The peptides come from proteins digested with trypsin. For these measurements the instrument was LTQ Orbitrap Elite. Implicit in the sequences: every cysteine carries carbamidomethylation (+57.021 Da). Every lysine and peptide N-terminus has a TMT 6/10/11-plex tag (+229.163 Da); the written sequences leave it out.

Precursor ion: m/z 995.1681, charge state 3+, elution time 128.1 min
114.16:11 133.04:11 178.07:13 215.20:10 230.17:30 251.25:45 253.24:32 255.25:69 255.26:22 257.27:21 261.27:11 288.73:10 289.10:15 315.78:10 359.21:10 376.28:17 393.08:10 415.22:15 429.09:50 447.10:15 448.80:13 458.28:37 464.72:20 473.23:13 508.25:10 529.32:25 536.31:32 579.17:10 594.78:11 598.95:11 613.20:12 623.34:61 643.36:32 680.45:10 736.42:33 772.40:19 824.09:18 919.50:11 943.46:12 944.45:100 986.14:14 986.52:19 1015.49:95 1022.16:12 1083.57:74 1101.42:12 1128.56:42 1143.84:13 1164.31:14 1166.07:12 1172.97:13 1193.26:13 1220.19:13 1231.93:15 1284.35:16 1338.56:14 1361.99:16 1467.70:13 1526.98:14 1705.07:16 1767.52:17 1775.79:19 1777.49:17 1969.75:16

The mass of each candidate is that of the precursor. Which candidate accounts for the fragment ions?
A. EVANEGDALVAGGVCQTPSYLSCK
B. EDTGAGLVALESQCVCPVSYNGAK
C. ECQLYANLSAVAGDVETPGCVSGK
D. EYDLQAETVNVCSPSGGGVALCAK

A fits best. The counts of b and y ions that match are 14 for A, 2 for B, 2 for C and 3 for D.

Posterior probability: 0.99
Marked peaks:
376.28: y1
536.31: y2
623.34: y3
736.42: y4
986.52: y6
1083.57: y7
359.21: b1
458.28: b2
529.32: b3
643.36: b4
772.40: b5
944.45: b7
1015.49: b8
1128.56: b9
289.10: int. CQ
133.04: immonium C(cam)
230.17: intact tag